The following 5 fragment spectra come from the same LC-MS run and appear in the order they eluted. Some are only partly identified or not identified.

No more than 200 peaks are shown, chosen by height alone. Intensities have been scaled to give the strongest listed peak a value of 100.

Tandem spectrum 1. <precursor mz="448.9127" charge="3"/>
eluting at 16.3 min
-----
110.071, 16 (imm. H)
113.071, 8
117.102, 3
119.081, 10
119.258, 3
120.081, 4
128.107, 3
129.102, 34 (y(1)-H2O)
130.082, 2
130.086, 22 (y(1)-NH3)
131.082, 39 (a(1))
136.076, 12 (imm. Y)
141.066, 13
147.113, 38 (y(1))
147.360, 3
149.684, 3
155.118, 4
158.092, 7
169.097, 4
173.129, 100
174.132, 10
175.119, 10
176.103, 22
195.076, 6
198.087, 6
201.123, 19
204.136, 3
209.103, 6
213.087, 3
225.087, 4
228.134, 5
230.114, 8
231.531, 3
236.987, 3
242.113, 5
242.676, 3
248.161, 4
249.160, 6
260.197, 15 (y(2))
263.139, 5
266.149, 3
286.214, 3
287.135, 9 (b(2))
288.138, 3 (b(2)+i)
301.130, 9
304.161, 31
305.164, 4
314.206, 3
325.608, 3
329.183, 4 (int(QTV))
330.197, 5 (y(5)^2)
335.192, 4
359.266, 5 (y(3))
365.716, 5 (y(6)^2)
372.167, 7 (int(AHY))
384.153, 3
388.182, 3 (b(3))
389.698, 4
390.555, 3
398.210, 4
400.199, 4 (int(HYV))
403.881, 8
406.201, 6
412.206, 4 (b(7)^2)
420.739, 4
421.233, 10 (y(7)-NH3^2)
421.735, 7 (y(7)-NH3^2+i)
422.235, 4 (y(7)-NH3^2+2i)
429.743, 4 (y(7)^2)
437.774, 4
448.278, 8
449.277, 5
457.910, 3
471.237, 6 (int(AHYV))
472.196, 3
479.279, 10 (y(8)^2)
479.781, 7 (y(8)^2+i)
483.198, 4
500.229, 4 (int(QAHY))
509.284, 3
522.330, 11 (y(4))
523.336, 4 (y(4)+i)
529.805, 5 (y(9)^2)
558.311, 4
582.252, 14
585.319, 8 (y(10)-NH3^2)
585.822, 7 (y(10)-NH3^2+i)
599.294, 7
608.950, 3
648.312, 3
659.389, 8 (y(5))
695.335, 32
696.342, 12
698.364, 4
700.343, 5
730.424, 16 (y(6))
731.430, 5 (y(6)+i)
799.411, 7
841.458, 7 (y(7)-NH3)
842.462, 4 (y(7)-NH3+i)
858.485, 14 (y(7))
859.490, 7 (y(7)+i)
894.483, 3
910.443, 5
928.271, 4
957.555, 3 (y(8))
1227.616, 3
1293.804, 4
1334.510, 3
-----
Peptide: [Carbamidomethyl]-TQTVQAHYVLK (70%); alternatively anything else (30%)

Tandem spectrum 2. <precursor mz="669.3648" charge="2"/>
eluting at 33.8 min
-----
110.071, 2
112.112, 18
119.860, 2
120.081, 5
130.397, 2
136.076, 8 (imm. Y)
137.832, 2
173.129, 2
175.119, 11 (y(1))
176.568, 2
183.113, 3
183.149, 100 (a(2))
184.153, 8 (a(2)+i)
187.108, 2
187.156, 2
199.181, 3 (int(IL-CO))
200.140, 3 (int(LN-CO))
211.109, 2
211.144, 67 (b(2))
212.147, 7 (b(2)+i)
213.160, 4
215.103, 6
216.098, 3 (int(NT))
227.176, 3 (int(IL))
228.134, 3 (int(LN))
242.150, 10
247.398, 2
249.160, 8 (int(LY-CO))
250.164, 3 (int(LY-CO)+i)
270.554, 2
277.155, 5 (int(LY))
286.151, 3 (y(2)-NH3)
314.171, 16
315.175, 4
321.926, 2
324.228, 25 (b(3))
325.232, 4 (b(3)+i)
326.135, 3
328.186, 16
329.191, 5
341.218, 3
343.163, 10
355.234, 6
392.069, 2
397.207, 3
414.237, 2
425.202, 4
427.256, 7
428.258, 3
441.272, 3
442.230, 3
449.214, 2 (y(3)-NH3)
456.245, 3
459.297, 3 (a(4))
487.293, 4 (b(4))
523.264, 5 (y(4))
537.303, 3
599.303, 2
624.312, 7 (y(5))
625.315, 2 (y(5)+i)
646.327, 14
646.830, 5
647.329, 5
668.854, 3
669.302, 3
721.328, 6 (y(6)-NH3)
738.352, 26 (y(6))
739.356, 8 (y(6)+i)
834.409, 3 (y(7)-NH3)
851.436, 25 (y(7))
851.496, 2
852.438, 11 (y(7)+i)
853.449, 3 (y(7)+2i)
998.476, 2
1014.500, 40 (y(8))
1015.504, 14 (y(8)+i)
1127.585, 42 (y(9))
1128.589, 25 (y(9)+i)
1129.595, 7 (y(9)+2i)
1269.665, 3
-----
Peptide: [Delta:H(2)C(2)]-AILYLNTGYQR (85%); alternatively anything else (15%)
Order taken from the database: A1-I2, G8-Q10

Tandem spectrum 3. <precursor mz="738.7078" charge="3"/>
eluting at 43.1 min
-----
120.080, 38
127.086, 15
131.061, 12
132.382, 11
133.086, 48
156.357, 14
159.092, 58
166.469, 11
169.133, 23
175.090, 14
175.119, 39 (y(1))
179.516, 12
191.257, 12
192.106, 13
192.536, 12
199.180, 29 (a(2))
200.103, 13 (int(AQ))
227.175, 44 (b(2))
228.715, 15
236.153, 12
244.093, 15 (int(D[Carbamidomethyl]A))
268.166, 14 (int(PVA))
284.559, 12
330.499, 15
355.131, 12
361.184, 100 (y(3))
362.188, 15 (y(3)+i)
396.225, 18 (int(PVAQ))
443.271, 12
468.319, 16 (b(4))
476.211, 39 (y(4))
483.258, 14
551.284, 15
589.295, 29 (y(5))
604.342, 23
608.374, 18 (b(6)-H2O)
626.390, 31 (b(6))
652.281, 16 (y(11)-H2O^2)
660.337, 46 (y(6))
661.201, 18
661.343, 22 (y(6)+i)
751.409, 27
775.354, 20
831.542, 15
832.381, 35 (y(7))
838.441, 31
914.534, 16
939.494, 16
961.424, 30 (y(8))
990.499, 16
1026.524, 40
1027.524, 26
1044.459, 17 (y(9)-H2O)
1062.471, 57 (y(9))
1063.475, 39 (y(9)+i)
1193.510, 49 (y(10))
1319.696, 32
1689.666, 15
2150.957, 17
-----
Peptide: ILLQGTPVAQMTED[Carbamidomethyl]AIDGER (70%); alternatively ILLQGTPVAQMTE[Carbamidomethyl]DAIDGER (5%); alternatively anything else (25%)

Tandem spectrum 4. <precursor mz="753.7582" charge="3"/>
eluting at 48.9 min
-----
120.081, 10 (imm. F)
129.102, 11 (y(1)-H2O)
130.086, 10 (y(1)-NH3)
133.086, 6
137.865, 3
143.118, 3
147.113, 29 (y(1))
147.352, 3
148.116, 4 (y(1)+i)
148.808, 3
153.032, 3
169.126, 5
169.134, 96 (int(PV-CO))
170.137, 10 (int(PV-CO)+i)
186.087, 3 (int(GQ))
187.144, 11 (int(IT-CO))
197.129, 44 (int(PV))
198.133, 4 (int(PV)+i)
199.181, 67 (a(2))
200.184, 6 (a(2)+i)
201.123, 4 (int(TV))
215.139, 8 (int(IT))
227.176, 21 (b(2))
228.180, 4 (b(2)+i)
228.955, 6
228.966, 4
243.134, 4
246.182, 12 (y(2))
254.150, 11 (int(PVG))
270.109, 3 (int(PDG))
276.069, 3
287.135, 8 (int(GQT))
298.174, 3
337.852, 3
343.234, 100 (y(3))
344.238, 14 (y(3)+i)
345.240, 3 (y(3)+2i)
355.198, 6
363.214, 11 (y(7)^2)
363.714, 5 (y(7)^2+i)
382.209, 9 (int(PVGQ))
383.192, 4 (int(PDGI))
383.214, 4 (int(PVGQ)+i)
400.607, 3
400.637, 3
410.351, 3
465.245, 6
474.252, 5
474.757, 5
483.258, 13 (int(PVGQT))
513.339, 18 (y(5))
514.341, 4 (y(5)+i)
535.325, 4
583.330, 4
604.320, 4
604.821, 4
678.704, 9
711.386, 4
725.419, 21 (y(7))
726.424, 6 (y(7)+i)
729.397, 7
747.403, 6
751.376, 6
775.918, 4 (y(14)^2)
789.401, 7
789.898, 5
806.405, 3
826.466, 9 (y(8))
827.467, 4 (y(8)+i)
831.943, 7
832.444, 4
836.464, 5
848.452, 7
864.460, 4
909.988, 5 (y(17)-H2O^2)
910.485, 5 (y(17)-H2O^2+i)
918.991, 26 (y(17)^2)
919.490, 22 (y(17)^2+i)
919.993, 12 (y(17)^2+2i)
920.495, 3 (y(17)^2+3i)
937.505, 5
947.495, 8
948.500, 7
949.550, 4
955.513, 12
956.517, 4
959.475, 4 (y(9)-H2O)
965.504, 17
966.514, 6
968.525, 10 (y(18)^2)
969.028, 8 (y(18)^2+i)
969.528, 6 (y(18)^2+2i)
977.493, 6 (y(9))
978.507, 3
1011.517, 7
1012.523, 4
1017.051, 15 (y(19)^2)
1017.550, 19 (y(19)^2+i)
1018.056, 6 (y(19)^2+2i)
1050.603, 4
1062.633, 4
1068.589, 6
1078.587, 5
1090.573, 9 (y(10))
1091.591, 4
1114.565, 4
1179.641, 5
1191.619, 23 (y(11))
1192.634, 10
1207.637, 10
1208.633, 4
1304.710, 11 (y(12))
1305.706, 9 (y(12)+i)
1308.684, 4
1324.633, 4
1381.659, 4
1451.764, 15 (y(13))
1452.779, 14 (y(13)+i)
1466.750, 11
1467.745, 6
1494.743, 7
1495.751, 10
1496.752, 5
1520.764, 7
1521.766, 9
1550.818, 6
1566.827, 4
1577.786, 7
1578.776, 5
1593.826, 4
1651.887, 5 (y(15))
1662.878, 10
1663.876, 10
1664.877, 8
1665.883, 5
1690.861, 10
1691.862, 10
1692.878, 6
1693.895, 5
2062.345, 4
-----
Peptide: LLPVGQTVFITIETPDGIPVK with a sodium ion in place of a proton (+21.982 Da); the site is not settled (90%)

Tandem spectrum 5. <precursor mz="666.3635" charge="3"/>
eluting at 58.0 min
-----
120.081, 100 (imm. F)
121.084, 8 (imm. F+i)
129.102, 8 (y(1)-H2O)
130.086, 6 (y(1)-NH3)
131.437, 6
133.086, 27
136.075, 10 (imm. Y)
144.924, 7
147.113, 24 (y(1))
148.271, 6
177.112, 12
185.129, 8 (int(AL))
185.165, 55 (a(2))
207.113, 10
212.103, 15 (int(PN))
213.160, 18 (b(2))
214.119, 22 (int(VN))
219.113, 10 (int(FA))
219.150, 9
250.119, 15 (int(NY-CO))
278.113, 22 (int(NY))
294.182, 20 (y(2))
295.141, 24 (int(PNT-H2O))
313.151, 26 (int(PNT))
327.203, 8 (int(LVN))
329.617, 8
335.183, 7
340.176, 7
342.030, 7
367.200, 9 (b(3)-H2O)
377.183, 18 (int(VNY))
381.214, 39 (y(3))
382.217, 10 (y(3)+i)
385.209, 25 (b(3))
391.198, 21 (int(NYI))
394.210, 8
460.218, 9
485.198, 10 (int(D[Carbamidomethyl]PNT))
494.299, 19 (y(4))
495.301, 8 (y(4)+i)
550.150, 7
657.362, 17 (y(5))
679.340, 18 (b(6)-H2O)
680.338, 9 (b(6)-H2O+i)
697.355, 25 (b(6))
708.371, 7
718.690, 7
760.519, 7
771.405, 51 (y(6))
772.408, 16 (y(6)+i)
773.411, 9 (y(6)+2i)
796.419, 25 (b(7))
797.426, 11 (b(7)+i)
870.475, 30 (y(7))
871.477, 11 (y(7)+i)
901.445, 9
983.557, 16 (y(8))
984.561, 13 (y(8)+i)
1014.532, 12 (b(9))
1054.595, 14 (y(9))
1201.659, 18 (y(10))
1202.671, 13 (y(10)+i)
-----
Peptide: VLD[Carbamidomethyl]PNTVFALVNYISFK (85%); alternatively [Carbamidomethyl]-VLDPNTVFALVNYISFK (5%)
Order taken from the database: V1-L2, P4-T6

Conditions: The analysed material came from Homo sapiens. Vesicles precipitated from 24 h conditioned medium (vesicle-depleted serum) with ExoQuick-TC, desalted, RIPA lysis, acetone precipitation, reduction/alkylation, trypsin digestion; C18 UHPLC, Q Exactive Plus, positive mode, data-dependent top 10 HCD, label-free MaxQuant quantification. Sample details: strain: TC-71; material: extracellular vesicles from cell culture medium; health: Ewing sarcoma; medium: IMDM with 10% vesicle-depleted fetal bovine serum; time: 24 h conditioning; extract: RIPA lysate, tryptic digest. Enzyme: trypsin.